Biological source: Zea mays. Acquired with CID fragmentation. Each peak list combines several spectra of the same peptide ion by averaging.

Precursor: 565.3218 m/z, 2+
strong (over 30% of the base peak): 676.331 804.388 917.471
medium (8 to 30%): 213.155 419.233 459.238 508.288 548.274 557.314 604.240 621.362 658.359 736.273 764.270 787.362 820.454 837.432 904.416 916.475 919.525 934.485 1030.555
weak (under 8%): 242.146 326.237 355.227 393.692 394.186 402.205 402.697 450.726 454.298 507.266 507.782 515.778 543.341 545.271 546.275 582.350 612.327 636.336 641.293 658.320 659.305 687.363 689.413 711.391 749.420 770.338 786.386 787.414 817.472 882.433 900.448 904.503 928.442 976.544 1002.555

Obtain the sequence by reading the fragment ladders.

Precursor m/z = 565.3218, charge = 2+, neutral mass = 1128.629 Da.

y fragments, read from the C-terminus, starting with one water and one proton (19.018):
y? 419.233: +400.215 = unidentified residues
y? 548.274: +129.041 = E
y? 676.331: +128.057 = Q
y? 804.388: +128.057 = Q
y? 917.471: +113.083 = L/I
y? 1030.555: +113.084 = L/I
MH+ minus the last y ion: 99.08 = V

b series, reading in from the N-terminus, initial value a proton (1.007):
b2 213.155: +212.148 = a gap that may be L/I + V (this step gives no order)
b3 326.237: +113.082 = L/I
b4 454.298: +128.061 = Q
b5 582.350: +128.052 = Q
b6 711.391: +129.041 = E
Going from the last b ion to the whole peptide (MH+ minus water): 400.23 = unidentified residues

Combined: VLLQQE<gap 400.215>. These steps give only the mass of each gap. Read L as L or I.

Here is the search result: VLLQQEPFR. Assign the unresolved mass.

PFR weighs 400.222, for the gap of 400.215.
Calculated mass 1128.629 Da; observed 1128.629 Da.

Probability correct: 99%
Ion assignments: 419.233 y3 +PFR, 548.274 y4 +E, 676.331 y5 +Q, 804.388 y6 +Q, 402.697 y6(2+), 917.471 y7 +L, 459.238 y7(2+), 1030.555 y8 +L, 515.778 y8(2+), 213.155 b2 +VL, 326.237 b3 +L, 454.298 b4 +Q, 582.350 b5 +Q, 711.391 b6 +E, 402.205 y3-NH3, 658.320 y5-H2O, 659.305 y5-NH3, 786.386 y6-H2O, 787.362 y6-NH3, 393.692 y6-H2O(2+), 394.186 y6-NH3(2+), 900.448 y7-NH3, 450.726 y7-NH3(2+), 507.266 y8-NH3(2+), 242.146 internal-LQ, 355.227 internal-LLQ